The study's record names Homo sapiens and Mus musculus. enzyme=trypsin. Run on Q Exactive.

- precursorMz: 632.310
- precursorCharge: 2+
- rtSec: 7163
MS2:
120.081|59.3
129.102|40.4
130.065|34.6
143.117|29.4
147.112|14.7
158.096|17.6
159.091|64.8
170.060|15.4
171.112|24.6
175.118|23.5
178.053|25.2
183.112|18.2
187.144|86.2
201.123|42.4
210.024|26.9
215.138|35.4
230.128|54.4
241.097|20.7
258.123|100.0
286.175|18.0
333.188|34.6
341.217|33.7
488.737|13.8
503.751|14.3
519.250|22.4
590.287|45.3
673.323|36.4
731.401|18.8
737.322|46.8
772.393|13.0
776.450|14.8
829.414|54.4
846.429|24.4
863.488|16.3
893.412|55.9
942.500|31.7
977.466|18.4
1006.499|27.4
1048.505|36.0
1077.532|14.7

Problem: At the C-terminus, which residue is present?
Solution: R (arginine).

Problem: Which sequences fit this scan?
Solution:
#1 WALGVM[Oxidation]AADASR, very high, 99%

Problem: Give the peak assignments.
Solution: immonium W = 159.091 | y(1) = 175.118 | a(2) = 230.128 | b(2) = 258.123 | y(3) = 333.188 | ALGV internal = 341.217 | y(10)^2 = 503.751 | y(5) = 519.250 | y(6) = 590.287 | y(7)-CH4SO = 673.323 | y(7) = 737.322 | y(8)-CH4SO = 772.393 | y(9)-CH4SO = 829.414 | y(9) = 893.412 | y(10)-CH4SO = 942.500 | y(10) = 1006.499 | y(11) = 1077.532

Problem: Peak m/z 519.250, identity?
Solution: m/z 519.250 is y(5): the last 5 residues (ADASR), charge 1+.